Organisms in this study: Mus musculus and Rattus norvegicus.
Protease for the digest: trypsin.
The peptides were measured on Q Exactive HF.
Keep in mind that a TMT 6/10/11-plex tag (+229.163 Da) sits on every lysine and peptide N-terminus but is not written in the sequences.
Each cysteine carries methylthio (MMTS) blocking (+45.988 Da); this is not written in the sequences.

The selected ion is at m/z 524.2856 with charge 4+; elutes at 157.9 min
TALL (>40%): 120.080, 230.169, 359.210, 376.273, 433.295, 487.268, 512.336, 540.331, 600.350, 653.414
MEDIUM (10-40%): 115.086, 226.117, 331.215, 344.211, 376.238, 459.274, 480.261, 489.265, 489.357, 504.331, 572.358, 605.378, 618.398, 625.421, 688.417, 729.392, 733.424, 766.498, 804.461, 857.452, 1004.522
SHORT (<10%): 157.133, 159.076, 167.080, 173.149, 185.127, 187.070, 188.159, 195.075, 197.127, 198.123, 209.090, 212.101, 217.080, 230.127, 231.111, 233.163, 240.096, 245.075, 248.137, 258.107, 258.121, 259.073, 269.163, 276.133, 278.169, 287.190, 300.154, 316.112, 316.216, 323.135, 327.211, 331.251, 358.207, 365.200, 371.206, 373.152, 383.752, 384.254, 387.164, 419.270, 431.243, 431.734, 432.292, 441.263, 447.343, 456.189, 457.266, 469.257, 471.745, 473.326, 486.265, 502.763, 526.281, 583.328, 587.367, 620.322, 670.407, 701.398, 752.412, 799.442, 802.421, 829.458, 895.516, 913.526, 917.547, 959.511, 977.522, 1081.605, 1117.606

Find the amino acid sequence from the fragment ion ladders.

For the precursor at m/z 524.2856 in charge state 4+, the neutral mass is 2093.113 Da.

y ions read from the C-terminal end; the starting point is water plus a proton (19.018):
y1 376.273: +357.255 = K(+229.16)
y2 433.295: +57.022 = G
y3 504.331: +71.036 = A
y4 605.378: +101.047 = T
y5 752.412: +147.034 = M(+15.99)
y7 977.522: +225.110 = tentatively P + Q, order unknown
Taking the last y ion from MH+ leaves 1116.60 = an open gap

Beginning at a proton (1.007), read the b ions from the N-terminus:
b1 359.210: +358.203 = E with the terminal +229.16
b2 487.268: +128.058 = Q
b3 600.350: +113.082 = L/I
b4 729.392: +129.042 = E
b5 857.452: +128.060 = Q
b6 1004.522: +147.070 = F
b7 1117.606: +113.084 = L/I

These steps get as far as EQLEQFL(225.110 Da)M[Oxidation]TAGK, leaving the gaps open. L stands for leucine or isoleucine, which have the same mass.

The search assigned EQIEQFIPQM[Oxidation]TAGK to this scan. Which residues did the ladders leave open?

The gap of 225.110 is PQ, calculated 225.111.
The whole peptide comes to 2093.123 Da, against 2093.113 measured.

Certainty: 99%
Marked peaks: 487.268 (b2), 376.273 (y1), 433.295 (y2), 230.169 (tag ion), 359.210 (b1), 120.080 (Imm-F), 600.350 (b3), 504.331 (y3), 226.117 (int PQ), 729.392 (b4), 857.452 (b5), 605.378 (y4), 459.274 (a2), 489.265 (y7 2+), 331.215 (a1), 480.261 (y7-H2O 2+), 572.358 (a3), 1004.522 (b6), 688.417 (y5-CH4SO), 373.152 (int PQM[Oxidation]), 240.096 (int EQ-H2O), 198.123 (int PQ-CO), 913.526 (y7-CH4SO), 752.412 (y5), 258.107 (int EQ), 977.522 (y7), 457.266 (y7-CH4SO 2+), 248.137 (int QF-CO), 587.367 (y4-H2O), 276.133 (int QF), 959.511 (y7-H2O), 1117.606 (b7), 701.398 (a4), 829.458 (a5), 469.257 (b2-H2O), 486.265 (int QFIP), 583.328 (b3-NH3), 431.734 (y6-H2O 2+), 358.207 (int FIP)
Likely interfering peptide: GGPVILADEIK [z=3] - 344.211 (b2), 441.263 (b3), 489.357 (y2), 540.331 (b4), 618.398 (y3), 653.414 (b5), 733.424 (y4), 766.498 (b6), 804.461 (y5), 917.547 (y6), 1081.605 (b9)